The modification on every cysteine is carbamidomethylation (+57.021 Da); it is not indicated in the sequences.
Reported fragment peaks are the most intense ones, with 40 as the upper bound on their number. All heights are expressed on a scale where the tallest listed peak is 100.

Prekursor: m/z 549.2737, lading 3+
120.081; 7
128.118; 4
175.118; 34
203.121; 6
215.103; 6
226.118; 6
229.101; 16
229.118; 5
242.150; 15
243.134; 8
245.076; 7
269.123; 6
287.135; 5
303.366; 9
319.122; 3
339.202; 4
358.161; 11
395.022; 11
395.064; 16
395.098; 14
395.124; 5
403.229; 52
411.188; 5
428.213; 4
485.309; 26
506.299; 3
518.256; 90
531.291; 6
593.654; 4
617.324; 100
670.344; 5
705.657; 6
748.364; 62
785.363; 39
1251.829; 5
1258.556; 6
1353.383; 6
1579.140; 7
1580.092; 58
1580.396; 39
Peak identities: 175.118 y1+, 403.229 y3+, 518.256 y4+, 617.324 y5+, 748.364 y6+, 242.150 b2+, 428.213 b4+, 670.344 b6+, 785.363 b7+, 287.135 y2-NH3+, 411.188 b4-NH3+, 215.103 internal VD, 229.118 internal DL, 243.134 internal EL, 245.076 internal ED, 358.161 internal LED
Candidate: LQGELEDLMVDVER - confident, 99%
Modified residues: none
Theoretical neutral mass: 1644.8029 Da
Explained intensity: 62%
Cleavages seen: 9 of 13

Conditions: The sample originates from Schistosoma mansoni. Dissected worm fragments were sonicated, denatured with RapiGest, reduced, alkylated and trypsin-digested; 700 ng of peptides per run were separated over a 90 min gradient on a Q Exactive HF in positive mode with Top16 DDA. Experimental condition: material: esophageal fragment of adult worm; time: adult, 45 days after mouse infection. Proteolysis was carried out with trypsin. Measurements were performed with Q Exactive HF as the instrument.